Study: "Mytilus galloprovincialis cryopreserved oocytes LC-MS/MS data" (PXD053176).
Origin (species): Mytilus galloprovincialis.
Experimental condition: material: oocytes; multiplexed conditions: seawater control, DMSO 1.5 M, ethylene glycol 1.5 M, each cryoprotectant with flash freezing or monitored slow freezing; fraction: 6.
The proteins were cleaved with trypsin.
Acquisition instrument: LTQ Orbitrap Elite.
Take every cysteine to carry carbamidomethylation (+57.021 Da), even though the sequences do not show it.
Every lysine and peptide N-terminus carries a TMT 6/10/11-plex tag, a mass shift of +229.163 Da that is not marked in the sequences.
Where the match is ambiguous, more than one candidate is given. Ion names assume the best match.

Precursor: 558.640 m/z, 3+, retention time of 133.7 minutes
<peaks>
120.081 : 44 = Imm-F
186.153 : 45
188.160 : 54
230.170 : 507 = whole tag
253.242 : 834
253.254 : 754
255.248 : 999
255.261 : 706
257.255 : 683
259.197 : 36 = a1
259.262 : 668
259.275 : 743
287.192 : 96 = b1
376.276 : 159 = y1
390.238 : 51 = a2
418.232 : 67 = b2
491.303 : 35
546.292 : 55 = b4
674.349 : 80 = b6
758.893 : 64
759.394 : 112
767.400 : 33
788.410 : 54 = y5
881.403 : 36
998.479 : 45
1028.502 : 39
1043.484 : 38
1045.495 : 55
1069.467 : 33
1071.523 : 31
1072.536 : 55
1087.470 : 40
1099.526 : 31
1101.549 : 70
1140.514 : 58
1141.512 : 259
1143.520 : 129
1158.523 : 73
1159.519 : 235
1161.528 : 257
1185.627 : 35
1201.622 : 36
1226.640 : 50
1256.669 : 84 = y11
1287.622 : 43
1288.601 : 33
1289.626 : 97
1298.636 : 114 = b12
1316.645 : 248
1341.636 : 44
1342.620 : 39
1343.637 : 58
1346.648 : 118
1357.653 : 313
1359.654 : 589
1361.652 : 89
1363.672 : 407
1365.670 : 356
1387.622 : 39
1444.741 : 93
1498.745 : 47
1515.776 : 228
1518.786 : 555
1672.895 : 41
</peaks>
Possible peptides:
* GMAGAGVLAGFDK + a sodium ion in place of a proton (+21.982 Da) (site open) | 30%